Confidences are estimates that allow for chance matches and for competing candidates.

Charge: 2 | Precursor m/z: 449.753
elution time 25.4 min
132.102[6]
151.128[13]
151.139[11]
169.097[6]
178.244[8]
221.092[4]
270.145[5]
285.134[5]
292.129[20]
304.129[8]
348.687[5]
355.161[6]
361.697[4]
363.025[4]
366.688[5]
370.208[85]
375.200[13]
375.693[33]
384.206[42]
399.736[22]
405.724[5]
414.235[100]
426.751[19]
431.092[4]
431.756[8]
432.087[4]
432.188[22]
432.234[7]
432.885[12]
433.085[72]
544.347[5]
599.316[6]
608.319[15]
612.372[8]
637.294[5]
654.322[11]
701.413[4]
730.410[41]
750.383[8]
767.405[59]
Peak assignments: y1+ (132.10), y5+ (544.35), y7+ (730.41), y8++ (414.24), b2+ (169.10), b4+ (355.16), b7+ (654.32), b8+ (767.41), b8++ (384.21), y8-NH3++ (405.72), b7-NH3+ (637.29), b8-NH3+ (750.38), b8-H2O++ (375.20), b8-NH3++ (375.69)
Ranked matches:
1. APGEKGNIL	firm, 99%
Matched intensity: 47% | Backbone bonds with an ion: 5 of 8 | Protein match: E3 ubiquitin-protein ligase UBR4 (UBR4, Q5T4S7) | Protein positions: 630-638 | Organism: Homo sapiens | Precursor neutral mass: 897.491 Da | Order not shown by the fragments: G3-E4, K5-N7

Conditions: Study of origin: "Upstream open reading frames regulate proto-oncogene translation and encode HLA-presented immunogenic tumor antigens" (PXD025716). This one is from Homo sapiens. Conditions of this sample: material: CD34-enriched hematopoietic progenitor cells from mobilized blood; clinical group: benign (no hematological malignancy); extract: HLA class I peptides (W6/32 immunoaffinity); method: nano-LC-MS/MS, Orbitrap Fusion Lumos, CID, positive. Was there a digestion step? No, the peptides were measured without protease treatment. Fragmented by CID.